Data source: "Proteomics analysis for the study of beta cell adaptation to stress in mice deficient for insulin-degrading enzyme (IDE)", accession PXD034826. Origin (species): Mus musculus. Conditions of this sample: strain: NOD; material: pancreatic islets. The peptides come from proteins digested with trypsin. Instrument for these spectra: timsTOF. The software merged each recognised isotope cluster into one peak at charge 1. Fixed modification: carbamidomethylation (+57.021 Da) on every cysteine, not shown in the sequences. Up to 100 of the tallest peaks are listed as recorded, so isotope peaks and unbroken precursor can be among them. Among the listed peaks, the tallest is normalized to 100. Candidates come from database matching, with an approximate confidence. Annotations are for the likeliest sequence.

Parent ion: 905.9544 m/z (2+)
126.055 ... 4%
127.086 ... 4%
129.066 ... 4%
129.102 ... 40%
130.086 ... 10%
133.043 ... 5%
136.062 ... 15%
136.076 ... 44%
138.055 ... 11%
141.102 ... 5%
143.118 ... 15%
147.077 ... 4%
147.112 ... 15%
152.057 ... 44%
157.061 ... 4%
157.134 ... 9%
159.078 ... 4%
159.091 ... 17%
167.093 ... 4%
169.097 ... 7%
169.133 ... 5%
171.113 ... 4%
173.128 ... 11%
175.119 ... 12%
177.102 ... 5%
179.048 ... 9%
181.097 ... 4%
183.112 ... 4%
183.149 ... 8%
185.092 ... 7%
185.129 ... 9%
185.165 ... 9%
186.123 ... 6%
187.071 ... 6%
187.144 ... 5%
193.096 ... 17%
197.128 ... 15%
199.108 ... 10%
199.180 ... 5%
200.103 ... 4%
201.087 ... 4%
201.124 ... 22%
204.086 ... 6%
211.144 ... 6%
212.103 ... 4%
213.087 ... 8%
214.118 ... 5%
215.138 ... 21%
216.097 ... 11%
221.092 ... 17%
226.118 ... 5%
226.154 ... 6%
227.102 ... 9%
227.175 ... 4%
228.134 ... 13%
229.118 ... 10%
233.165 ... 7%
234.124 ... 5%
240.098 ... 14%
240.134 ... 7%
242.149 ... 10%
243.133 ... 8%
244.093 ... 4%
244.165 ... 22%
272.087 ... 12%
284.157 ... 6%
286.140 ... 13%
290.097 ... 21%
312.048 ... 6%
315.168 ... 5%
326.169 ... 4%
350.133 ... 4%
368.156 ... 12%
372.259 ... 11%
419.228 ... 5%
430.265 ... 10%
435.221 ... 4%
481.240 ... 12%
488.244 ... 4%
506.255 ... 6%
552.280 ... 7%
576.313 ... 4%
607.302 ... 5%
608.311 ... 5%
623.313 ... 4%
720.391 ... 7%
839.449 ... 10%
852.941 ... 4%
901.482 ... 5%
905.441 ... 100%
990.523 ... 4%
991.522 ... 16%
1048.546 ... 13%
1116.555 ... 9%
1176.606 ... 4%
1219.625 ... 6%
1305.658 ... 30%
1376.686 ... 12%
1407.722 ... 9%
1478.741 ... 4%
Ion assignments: 147.11: y1; 244.17: y2; 372.26: y3; 901.48: y7; 1048.55: y8; 1176.61: y9; 1305.66: y10; 1376.69: y11; 221.09: b2; 435.22: b4; 506.26: b5; 129.10: y1-H2O; 130.09: y1-NH3; 226.15: y2-H2O; 488.24: b5-H2O; 193.10: a2; 136.08: immonium Y; 159.09: immonium W
Top hit: GYLTAEQFDEWVKPK
Chance of being right: 0.99
Modifications: none
Molecular formula: C85H123N19O25
Calculated monoisotopic mass: 1809.8938 Da
Bond coverage: 9 of 14
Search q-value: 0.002
Measured neutral mass: 1809.894 Da
Peptide ends: one end was not made by the enzyme
Order taken from the database: G1-Y2, L3-T4, D9-V12